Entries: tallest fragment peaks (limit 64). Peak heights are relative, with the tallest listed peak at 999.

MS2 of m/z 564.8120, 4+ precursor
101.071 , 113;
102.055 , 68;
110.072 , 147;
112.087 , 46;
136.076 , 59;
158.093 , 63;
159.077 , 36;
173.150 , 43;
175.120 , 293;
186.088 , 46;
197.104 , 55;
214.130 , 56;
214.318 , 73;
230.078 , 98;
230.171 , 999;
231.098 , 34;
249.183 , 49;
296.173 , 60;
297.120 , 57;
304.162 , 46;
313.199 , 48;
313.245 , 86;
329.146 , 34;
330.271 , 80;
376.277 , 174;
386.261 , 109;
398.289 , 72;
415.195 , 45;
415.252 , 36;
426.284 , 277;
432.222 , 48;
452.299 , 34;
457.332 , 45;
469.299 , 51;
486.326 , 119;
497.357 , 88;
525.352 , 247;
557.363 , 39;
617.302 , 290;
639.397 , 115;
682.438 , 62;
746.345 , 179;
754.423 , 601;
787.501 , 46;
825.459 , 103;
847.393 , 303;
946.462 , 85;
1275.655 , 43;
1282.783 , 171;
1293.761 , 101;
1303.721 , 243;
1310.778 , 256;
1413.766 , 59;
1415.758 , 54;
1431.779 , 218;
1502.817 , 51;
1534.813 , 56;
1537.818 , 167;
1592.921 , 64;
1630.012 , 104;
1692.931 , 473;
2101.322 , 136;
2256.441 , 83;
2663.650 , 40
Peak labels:
175.12  y1
304.16  y2
432.22  y3
617.30  y5
746.35  y6
847.39  y7
946.46  y8
1303.72  y9
1431.78  y10
1502.82  y11
214.13  b2
313.20  b3
426.28  b4
525.35  b5
639.40  b6
754.42  b7
825.46  b8
1310.78  b10
158.09  y1-NH3
415.20  y3-NH3
1413.77  y10-H2O
197.10  b2-NH3
296.17  b3-NH3
1293.76  b10-NH3
398.29  a4
497.36  a5
1282.78  a10
186.09  internal-GQ
230.08  internal-ND
231.10  internal-TE
329.15  internal-VND
457.33  internal-K(+229.16)V
486.33  internal-QK(+229.16)
557.36  internal-AQK(+229.16)
101.07  Imm-Q
102.06  Imm-E
112.09  Imm-R-NH3
230.17  tag ion
Match: GRVLVNDAQK(+229.16)VTEGQQER 0.99
Modifications: a TMT 6/10/11-plex tag on K10 | Molecular formula: C91[13C]4H163N30[15N]O32 | Theoretical neutral mass: 2255.2185 Da | Error: +0.2 ppm | Matched intensity: 71% | Cleavages seen: 15 of 17 | Taxon: Homo sapiens | Residues whose order the peaks leave open: G1-R2, G14-Q15

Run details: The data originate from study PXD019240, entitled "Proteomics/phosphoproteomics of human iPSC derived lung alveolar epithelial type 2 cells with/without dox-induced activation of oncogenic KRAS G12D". The sample comes from Homo sapiens. Sample conditions: strain: iPSC line with NKX2-1 GFP and SFTPC tdTomato reporters; material: iPSC-derived alveolar epithelial type 2 cells; genotype: doxycycline-inducible KRAS G12D in AAVS1; extract: whole proteome; tmt mix: doxycycline vs vehicle. The peptides come from proteins digested with trypsin. Run on Q Exactive HF-X. Peaks come from MaxQuant's processed lists, in which most multiply charged fragments are given as 1+.